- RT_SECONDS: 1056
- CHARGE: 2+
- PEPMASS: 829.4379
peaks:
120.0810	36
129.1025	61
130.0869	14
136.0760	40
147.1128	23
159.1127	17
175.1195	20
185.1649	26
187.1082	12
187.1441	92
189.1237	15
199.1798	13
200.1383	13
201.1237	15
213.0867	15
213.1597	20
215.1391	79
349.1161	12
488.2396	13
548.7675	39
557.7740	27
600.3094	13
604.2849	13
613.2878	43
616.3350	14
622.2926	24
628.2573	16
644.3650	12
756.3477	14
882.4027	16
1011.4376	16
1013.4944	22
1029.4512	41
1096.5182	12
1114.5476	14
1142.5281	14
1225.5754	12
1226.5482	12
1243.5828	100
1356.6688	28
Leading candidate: TLSDAKPDANTEILVA - 99%
Modified residues: none; Monoisotopic mass: 1656.8570 Da; Precursor error: +2.5 ppm; Share of listed intensity explained: 63%; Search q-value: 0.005; Observed mass: 1656.861 Da; Order taken from the database: T1-L2, S3-A5, P7-N10, V15-A16
Ions assigned:
185.1649	int. LV-CO
187.1441	a2+
189.1237	y2+
200.1383	int. AK
201.1237	int. LS
213.0867	int. PD
213.1597	int. LV
215.1391	b2+
488.2396	b5+
548.7675	b11-H2O++
557.7740	b11++
613.2878	b12-H2O++
616.3350	b6+
622.2926	b12++
628.2573	int. PDANTE
1013.4944	b10+
1096.5182	b11-H2O+
1114.5476	b11+
1225.5754	b12-H2O+
1226.5482	b12-NH3+
1243.5828	b12+
1356.6688	b13+

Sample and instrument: Conditions of this sample: organism: Anoplocephala perfoliata; material: excretory-secretory products (culture supernatant of adult worms); medium: supplemented DMEM; time: 5 h in vitro maintenance. Protease used: trypsin. Note that the instrument was Q Exactive HF.